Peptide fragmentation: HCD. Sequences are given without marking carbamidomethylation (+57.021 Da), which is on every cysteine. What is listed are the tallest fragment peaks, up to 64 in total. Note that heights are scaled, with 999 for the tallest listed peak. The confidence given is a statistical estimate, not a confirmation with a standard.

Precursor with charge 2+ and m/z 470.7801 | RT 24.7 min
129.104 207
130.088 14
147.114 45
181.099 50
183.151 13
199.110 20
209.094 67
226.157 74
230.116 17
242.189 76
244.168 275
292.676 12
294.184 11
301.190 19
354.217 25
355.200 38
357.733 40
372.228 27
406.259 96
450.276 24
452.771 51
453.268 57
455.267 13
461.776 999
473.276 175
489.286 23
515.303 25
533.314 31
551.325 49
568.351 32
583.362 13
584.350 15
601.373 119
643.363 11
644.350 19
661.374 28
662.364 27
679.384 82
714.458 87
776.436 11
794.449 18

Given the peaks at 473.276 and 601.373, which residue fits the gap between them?
The gap comes to 128.097. The residue that fits is lysine (K), residue mass 128.095.

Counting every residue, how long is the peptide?
Length: 8 residues.

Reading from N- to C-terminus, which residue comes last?
Residue: lysine (K).

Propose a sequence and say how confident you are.
EPLKTQPK, 99%

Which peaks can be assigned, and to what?
y(1)-H2O (129.104), y(1)-NH3 (130.088), y(1) (147.114), a(2) (199.110), b(2)-H2O (209.094), y(2)-H2O (226.157), int TQ (230.116), int LK (242.189), y(2) (244.168), y(5)-NH3++ (292.676), y(5)++ (301.190), y(3)-H2O (354.217), y(3)-NH3 (355.200), y(6)++ (357.733), y(3) (372.228), y(7)++ (406.259), b(4)-H2O (450.276), y(4)-H2O (455.267), precursor-H2O++ (461.776), y(4) (473.276), b(5)-H2O (551.325), int PLKTQ (568.351), y(5)-H2O (583.362), y(5)-NH3 (584.350), y(5) (601.373), b(6)-H2O (679.384), y(6) (714.458), b(7)-H2O (776.436), b(7) (794.449)

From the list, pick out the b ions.
b7.

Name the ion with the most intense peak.
The signal at m/z 461.776 is annotated precursor-H2O++: the whole peptide after loss of water.

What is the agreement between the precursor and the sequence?
The calculated m/z equals 470.7767; accordingly, the error equals +7.1 ppm.

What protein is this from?
Epidermal growth factor receptor kinase substrate 8 (EPS8, Q12929), residues 526 to 533.